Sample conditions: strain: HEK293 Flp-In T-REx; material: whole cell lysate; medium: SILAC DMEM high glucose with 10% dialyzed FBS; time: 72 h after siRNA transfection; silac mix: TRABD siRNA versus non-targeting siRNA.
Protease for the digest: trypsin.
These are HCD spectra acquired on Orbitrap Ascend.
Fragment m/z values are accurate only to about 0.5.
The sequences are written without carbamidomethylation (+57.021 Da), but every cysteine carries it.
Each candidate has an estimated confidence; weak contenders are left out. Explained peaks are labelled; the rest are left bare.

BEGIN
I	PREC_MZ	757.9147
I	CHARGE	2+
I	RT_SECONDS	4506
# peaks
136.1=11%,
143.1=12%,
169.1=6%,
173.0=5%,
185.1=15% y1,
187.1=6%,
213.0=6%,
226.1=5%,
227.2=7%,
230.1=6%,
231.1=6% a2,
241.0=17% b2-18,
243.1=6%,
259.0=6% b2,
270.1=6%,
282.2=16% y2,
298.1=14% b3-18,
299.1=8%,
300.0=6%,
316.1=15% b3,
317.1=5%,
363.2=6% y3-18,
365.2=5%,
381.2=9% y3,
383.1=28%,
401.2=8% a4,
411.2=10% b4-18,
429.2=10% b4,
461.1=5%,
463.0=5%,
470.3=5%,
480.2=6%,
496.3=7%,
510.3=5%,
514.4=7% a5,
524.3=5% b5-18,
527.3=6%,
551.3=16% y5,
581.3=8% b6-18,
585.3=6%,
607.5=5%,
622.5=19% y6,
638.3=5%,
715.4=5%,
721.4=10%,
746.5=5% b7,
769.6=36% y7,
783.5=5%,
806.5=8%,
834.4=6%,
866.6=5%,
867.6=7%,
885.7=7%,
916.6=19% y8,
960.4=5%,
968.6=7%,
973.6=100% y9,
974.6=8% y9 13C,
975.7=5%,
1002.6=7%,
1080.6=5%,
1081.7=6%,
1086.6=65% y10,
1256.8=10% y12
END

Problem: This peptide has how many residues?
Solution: Its length is 14 residues.

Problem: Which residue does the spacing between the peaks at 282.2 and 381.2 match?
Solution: Gap of 99.0 observed, consistent with residue mass 99.1 for valine (V).

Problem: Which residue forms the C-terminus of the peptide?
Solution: Arginine [R].

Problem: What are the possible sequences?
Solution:
1) EEGILGFFAGLVPR(+10.01) | 99%

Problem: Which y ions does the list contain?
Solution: y1, y2, y3, y5, y6, y7, y8, y9, y10 and y12.

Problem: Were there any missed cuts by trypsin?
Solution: Zero missed sites.

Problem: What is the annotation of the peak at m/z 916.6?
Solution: m/z 916.6 is assigned as y8, that is, the last 8 residues (FFAGLVPR), charge 1+.